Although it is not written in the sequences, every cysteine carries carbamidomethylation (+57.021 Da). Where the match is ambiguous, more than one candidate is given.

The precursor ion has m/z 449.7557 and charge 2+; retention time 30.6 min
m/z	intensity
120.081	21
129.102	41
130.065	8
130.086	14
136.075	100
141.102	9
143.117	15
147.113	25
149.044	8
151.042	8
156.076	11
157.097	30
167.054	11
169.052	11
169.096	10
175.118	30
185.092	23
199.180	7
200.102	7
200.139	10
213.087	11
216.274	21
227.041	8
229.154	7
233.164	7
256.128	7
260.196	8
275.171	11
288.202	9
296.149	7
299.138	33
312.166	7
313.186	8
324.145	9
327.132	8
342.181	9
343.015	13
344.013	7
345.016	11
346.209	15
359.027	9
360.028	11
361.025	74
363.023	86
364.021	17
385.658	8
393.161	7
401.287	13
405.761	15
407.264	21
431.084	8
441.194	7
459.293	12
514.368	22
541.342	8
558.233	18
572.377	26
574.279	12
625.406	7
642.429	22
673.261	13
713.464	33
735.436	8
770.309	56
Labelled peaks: immonium Y (136.075), y1-H2O (129.102), a2 (299.138), y6 (572.377), y1 (147.113), y4 (346.209), y1-NH3 (130.086), y5 (459.293), y3 (275.171), y2-H2O (200.139), b2 (327.132), LAGA internal (313.186), y7 (735.436), AGA internal (200.102)
Likeliest peptide: YYLLAGAK
Est. probability: 95%
PTMs: none; Precursor mass error: +0.9 ppm; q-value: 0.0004; Source protein: Myosin-11 (Myh11, O08638); Protein's organism: Mus musculus; Specificity: one end was not made by the enzyme; Order taken from the database: G6-A7

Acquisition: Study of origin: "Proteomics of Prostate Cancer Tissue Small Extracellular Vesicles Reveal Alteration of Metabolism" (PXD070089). Sample: Mus musculus. Conditions of this sample: material: prostate tissue small extracellular vesicles; extract: ultracentrifugation with iodixanol density cushion. Protein digestion was performed with trypsin. Spectra from Q Exactive HF, fragmentation method HCD.